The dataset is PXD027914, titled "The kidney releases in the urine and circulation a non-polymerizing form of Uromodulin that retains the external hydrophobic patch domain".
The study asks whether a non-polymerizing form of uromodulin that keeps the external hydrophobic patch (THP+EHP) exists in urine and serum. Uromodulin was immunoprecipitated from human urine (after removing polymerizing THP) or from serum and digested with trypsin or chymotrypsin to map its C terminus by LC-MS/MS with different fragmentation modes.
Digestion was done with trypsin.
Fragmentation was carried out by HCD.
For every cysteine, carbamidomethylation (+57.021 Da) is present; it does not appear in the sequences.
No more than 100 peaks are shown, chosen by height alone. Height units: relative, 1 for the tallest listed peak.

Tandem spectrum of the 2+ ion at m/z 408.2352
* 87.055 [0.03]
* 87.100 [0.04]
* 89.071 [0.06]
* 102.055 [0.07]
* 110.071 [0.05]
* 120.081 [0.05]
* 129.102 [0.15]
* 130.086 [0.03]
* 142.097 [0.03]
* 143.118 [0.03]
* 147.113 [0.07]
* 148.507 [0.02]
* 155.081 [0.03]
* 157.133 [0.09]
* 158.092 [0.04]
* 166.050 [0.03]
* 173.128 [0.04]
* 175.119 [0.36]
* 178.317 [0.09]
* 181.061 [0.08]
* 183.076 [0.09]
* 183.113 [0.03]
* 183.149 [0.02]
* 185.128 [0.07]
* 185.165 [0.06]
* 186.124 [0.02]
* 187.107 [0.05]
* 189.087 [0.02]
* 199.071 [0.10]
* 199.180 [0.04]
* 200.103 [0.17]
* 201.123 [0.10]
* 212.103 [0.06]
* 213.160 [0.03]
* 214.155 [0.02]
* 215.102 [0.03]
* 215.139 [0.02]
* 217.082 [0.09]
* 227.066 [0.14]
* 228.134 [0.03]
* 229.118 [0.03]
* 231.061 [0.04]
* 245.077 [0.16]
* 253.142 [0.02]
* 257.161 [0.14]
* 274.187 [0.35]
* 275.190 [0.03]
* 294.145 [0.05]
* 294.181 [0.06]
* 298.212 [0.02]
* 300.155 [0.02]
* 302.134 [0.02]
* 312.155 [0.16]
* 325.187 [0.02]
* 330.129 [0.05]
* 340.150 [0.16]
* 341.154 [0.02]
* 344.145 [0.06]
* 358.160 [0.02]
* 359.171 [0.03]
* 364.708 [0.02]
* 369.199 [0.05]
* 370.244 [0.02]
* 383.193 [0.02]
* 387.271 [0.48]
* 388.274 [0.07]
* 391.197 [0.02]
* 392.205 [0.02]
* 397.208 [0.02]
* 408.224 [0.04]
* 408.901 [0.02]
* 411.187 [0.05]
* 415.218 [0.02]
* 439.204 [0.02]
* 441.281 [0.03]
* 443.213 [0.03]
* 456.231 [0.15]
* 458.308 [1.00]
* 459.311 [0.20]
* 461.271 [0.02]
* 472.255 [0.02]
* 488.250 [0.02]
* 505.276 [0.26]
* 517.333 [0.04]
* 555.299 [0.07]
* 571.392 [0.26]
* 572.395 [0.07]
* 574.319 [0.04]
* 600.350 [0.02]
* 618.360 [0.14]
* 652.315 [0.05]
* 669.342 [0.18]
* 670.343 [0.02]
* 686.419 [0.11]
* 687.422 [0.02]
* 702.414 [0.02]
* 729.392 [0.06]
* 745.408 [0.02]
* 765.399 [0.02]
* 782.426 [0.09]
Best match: EDIAIVR - confident, 98%
Mods: none; Precursor mass error: +1.2 ppm; Intensity explained: 53%; Backbone bonds with an ion: 6 of 6; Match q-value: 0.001; Measured neutral mass: 814.456 Da; Residues whose order the peaks leave open: none
Labelled peaks:
102.055	a1+
157.133	int. IA-CO
158.092	y1-NH3+
175.119	y1+
185.128	int. IA
185.165	int. IV-CO
213.160	int. IV
217.082	a2+
227.066	b2-H2O+
245.077	b2+
257.161	y2-NH3+
274.187	y2+
275.190	y2+ isotope
298.212	int. IAI
300.155	int. DIA
340.150	b3-H2O+
341.154	b3-H2O+ isotope
358.160	b3+
370.244	y3-NH3+
387.271	y3+
388.274	y3+ isotope
411.187	b4-H2O+
441.281	y4-NH3+
458.308	y4+
459.311	y4+ isotope
571.392	y5+
572.395	y5+ isotope
686.419	y6+
687.422	y6+ isotope
Looks chimeric with: IDDVINVSGHR (3+, m/z 408.88): b2+ 229.118, b3+ 344.145, y3+ 369.199, b4+ 443.213, y4+ 456.231, y5+ 555.299, y6+ 669.342, b6+ 670.343, y7+ 782.426